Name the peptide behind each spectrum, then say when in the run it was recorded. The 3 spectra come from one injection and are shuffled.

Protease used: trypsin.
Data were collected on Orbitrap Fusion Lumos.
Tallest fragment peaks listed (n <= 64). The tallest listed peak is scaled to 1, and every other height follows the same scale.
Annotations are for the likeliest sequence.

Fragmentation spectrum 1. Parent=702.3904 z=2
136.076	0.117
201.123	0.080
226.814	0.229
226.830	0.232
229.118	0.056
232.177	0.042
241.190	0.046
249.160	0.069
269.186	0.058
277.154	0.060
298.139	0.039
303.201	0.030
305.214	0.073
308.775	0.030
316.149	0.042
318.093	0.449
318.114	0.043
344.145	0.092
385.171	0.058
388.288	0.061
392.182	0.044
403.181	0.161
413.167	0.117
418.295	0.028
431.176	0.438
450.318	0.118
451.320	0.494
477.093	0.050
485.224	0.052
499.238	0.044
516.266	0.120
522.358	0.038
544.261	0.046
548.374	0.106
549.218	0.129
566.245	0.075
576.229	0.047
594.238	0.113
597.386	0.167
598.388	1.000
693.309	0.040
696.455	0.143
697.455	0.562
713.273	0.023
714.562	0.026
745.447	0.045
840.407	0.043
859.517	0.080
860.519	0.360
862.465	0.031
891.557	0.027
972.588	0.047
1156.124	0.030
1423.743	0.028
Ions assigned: 451.320 is y1 +K[TMTpro], 598.388 is y2 +F, 697.455 is y3 +V, 860.519 is y4 +Y, 201.123 is b2 +IS, 316.149 is b3 +D, 431.176 is b4 +D, 544.261 is b5 +L, 298.139 is b3-H2O, 413.167 is b4-H2O, 403.181 is a4, 516.266 is a5, 229.118 is DL internal, 249.160 is LY-CO internal, 277.154 is LY internal, 318.093 is SDD internal, 344.145 is DDL internal, 392.182 is DLY internal, 136.076 is immonium Y, 305.214 is tag ion
Sequences that fit:
1) ISDDLYVFK[TMTpro] (prob. 99%)
RT (min): 72.5

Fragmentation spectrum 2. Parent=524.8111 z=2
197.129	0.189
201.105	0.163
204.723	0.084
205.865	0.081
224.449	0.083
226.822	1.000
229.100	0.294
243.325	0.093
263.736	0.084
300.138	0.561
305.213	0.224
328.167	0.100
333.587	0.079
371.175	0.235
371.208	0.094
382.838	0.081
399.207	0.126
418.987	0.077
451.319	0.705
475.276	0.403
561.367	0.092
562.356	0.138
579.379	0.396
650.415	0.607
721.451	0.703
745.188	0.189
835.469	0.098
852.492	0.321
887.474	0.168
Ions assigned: 451.319 is y1 +K[TMTpro], 579.379 is y2 +Q, 650.415 is y3 +A, 721.451 is y4 +A, 852.492 is y5 +M, 475.276 is y6 2+ +P, 197.129 is b2 +VP, 328.167 is b3 +M, 399.207 is b4 +A, 561.367 is y2-H2O, 562.356 is y2-NH3, 835.469 is y5-NH3, 371.208 is a4, 201.105 is PM-CO internal, 229.100 is PM internal, 300.138 is PMA internal, 371.175 is PMAA internal, 305.213 is tag ion
Sequences that fit:
1) VPMAAQK[TMTpro] (prob. 99%)
RT (min): 35.1

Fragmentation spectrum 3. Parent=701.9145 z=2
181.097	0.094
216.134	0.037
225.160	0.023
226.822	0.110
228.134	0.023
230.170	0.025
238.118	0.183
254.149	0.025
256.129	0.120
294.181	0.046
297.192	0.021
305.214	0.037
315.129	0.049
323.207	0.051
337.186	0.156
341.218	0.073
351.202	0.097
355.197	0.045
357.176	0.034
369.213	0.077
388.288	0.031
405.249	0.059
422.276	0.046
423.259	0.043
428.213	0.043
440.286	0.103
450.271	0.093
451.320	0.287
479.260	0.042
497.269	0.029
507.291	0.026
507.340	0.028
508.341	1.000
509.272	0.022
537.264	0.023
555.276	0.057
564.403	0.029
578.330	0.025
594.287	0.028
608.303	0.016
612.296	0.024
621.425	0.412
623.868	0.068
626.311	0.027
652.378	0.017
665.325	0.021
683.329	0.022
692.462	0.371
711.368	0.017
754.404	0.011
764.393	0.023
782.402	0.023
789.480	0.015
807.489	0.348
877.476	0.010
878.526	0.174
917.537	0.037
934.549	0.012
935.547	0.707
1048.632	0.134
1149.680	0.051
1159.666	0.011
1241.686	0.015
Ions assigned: 451.320 is y1 +K[TMTpro], 508.341 is y2 +G, 621.425 is y3 +I, 692.462 is y4 +A, 807.489 is y5 +D, 878.526 is y6 +A, 935.547 is y7 +G, 1048.632 is y8 +L, 1149.680 is y9 +T, 623.868 is y10 2+ +P, 652.378 is y11 2+ +G, 254.149 is b3 +VGP, 355.197 is b4 +T, 711.368 is b8, 782.402 is b9 +A, 789.480 is y5-H2O, 917.537 is y7-H2O, 337.186 is b4-H2O, 450.271 is b5-H2O, 507.291 is b6-H2O, 578.330 is b7-H2O, 764.393 is b9-H2O, 877.476 is b10-H2O, 754.404 is a9, 238.118 is GPT-H2O internal, 256.129 is GPT internal, 315.129 is GADA internal, 357.176 is LGAD internal, 369.213 is GPTL internal, 555.276 is PTLGAD internal, 305.214 is tag ion
Sequences that fit:
1) VGPTLGADAIGK[TMTpro] (prob. 99%)
RT (min): 56.8